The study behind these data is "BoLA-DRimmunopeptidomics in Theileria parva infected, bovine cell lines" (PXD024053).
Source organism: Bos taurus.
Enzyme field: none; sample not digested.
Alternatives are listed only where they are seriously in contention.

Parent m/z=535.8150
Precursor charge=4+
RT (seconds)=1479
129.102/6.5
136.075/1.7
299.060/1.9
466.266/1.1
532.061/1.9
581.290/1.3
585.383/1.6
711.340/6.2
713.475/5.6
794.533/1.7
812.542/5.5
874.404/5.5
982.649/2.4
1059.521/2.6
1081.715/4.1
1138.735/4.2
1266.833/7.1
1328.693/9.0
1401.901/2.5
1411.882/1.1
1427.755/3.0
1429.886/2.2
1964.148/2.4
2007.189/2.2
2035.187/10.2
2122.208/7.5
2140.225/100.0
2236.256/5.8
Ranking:
1) AKRTKKVGIVGKYGTRYGAS - 99%
Modifications: none; Chemical formula: C95H162N30O26; Error: +1.5 ppm; Measured neutral mass: 2139.231 Da; Order not shown by the fragments: A1-K5, G8-I9, G14-G18
Annotation:
136.075	imm. Y
585.383	b5
711.340	y7
713.475	b6
794.533	b7-H2O
812.542	b7
874.404	y8
982.649	b9
1059.521	y10
1081.715	b10
1138.735	b11
1266.833	b12
1328.693	y13
1401.901	a13
1411.882	b13-H2O
1427.755	y14
1429.886	b13
1964.148	b18
2007.189	a19
2035.187	b19
2140.225	precursor